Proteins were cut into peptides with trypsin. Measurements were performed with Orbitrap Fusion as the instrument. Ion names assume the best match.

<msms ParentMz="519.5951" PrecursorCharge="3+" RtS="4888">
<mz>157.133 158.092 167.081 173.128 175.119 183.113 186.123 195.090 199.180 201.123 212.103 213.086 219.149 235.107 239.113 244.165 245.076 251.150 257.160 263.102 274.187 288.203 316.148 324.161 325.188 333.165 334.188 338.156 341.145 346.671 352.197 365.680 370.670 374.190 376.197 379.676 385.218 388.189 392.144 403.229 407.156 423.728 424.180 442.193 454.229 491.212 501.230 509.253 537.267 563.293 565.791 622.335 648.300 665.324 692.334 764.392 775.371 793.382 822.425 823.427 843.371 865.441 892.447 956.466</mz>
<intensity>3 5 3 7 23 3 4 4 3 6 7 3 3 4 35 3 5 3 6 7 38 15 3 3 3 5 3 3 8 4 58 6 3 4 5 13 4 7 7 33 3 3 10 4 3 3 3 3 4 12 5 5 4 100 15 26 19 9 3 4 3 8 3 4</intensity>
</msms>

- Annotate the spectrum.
  175.119 -> y1; 274.187 -> y2; 403.229 -> y3; 665.324 -> y5; 333.165 -> y5²⁺; 764.392 -> y6; 865.441 -> y7; 239.113 -> b2; 352.197 -> b3; 563.293 -> b5; 692.334 -> b6; 346.671 -> b6²⁺; 793.382 -> b7; 892.447 -> b8; 158.092 -> y1-NH3; 257.160 -> y2-NH3; 385.218 -> y3-H2O; 501.230 -> y4-NH3; 648.300 -> y5-NH3; 324.161 -> y5-H2O²⁺; 374.190 -> y6-NH3²⁺; 334.188 -> b3-H2O; 338.156 -> b6-NH3²⁺; 775.371 -> b7-H2O; 388.189 -> b7-H2O²⁺; 173.128 -> int. TV-CO; 183.113 -> int. TV-H2O; 201.123 -> int. TV; 212.103 -> int. PN; 235.107 -> int. FD-CO; 245.076 -> int. DE; 251.150 -> int. HL; 263.102 -> int. FD; 325.188 -> int. LPN; 341.145 -> int. PNE; 392.144 -> int. FDE; 442.193 -> int. PNET; 454.229 -> int. LPNE; 491.212 -> int. VFDE

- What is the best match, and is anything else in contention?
  THLPNETVFDEVR, 99%

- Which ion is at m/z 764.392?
  m/z 764.392 is y6: the last 6 residues (VFDEVR), charge 1+.